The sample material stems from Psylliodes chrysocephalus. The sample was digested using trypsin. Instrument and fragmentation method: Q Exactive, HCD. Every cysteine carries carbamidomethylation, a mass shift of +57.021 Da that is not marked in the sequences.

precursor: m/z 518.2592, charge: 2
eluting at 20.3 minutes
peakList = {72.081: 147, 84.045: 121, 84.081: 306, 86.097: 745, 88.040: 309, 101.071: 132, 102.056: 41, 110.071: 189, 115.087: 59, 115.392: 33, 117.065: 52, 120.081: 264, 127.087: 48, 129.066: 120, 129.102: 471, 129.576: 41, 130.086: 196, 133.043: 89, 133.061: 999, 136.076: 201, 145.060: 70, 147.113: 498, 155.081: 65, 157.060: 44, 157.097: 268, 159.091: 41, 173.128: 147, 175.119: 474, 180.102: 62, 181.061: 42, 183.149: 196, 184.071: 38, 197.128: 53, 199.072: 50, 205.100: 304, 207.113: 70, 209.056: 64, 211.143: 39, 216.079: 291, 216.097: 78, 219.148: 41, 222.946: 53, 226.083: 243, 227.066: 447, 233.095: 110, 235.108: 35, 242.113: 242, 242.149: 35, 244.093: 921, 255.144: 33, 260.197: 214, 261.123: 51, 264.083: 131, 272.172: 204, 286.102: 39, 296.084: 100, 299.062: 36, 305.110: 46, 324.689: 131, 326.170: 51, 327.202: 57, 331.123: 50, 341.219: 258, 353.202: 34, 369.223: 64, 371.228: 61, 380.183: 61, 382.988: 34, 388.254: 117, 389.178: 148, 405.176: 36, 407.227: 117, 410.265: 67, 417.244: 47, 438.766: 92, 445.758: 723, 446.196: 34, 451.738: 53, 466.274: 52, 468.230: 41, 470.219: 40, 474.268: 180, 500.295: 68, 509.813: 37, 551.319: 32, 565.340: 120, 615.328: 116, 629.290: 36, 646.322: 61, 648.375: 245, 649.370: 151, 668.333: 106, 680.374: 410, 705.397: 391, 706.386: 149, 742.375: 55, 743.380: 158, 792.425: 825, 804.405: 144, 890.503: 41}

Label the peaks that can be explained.
147.11	y1
260.20	y2
388.25	y3
551.32	y4
648.38	y5
324.69	y5++
705.40	y6
353.20	y6++
792.43	y7
244.09	b2
331.12	b3
129.10	y1-H2O
130.09	y1-NH3
371.23	y3-NH3
451.74	y8-H2O++
226.08	b2-H2O
227.07	b2-NH3
88.04	a1
216.10	a2
242.11	SGP internal
405.18	SGPY internal
84.05	Q-NH3 immonium
84.08	K-NH3 immonium
86.10	L/I immonium
101.07	Q immonium
136.08	Y immonium

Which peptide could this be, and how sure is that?
DQSGPYQIK
Reliability: confident, 99%

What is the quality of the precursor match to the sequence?
theoretical_mz=518.2589; error=+0.6 ppm.

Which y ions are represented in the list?
y1, y2, y3, y4, y5, y6 and y7.